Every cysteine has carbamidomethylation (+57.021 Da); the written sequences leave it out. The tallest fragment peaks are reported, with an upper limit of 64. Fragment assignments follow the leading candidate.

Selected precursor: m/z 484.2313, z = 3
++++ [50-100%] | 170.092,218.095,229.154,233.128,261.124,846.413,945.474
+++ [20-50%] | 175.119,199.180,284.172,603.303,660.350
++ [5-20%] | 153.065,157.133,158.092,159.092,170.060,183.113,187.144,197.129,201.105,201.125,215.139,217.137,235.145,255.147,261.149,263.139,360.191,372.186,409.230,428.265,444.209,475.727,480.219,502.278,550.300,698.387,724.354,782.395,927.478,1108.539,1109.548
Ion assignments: 218.095 (a2), 284.172 (y2), 360.191 (int(PYV)), 502.278 (y4), 603.303 (y11++), 660.350 (y6), 846.413 (y8), 927.478 (y9-H2O), 945.474 (y9), 1108.539 (y10), 1109.548 (y10 isotope)
Potential peptides:
* NMPYVGESAFAHK: firm, 99%
Molecular formula: C65H95N17O19S
Calculated mass: 1449.6711 Da
Precursor error: +0.7 ppm
Share of listed intensity explained: 29%
Bonds covered: 7 of 12
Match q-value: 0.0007
From protein: (R)-citramalate synthase (cimA, O66682)
Protein's organism: Aquifex aeolicus

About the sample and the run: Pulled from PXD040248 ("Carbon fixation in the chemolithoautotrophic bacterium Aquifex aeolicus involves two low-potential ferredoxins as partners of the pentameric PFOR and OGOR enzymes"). The sample is from Aquifex aeolicus. Sample details: strain: VF5; material: cells; medium: SME mineral medium with thiosulfate under H2/CO2; time: late exponential phase; extract: total protein extract (5% SDS), S-Trap digestion. Protease for the digest: trypsin. Instrument: Q Exactive, HCD.